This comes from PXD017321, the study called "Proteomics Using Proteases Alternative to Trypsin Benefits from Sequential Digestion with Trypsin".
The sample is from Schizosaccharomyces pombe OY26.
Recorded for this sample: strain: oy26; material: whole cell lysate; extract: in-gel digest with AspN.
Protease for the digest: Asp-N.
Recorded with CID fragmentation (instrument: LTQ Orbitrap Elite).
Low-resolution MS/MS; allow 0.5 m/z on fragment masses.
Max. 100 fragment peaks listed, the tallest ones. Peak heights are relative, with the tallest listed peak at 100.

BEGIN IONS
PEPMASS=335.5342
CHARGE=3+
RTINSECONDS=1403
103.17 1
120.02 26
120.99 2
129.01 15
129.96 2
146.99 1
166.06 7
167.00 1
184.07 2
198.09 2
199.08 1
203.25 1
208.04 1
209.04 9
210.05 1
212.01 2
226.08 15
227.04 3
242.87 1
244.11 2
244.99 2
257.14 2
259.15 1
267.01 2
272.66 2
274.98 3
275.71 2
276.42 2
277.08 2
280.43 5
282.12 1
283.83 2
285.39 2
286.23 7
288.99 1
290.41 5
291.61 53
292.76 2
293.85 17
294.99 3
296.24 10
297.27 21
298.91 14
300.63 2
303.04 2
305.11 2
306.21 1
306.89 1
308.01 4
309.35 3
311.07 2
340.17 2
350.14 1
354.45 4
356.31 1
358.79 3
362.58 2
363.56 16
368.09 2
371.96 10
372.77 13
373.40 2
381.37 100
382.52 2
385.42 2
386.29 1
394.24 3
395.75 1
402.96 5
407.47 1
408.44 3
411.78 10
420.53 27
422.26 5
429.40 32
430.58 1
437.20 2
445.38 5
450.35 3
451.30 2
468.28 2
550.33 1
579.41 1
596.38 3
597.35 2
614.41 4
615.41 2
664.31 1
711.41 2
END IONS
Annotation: imm F = 120.02 | y1 = 166.06 | b2-H2O = 226.08 | b2 = 244.11 | y7 3+ = 297.27 | y6 2+ = 381.37 | b7 2+ = 420.53 | y3 = 422.26 | y7 2+ = 445.38
Proposed peptides:
- DKPNKKKF: secure
Chemical formula: C46H77N13O12 | Theoretical neutral mass: 1003.5815 Da | Mass error: -0.7 ppm | Backbone bonds with an ion: 4 of 7 | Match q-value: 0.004 | Source protein: Fructose-bisphosphate aldolase (fba1, P36580) | Position in protein: 321-328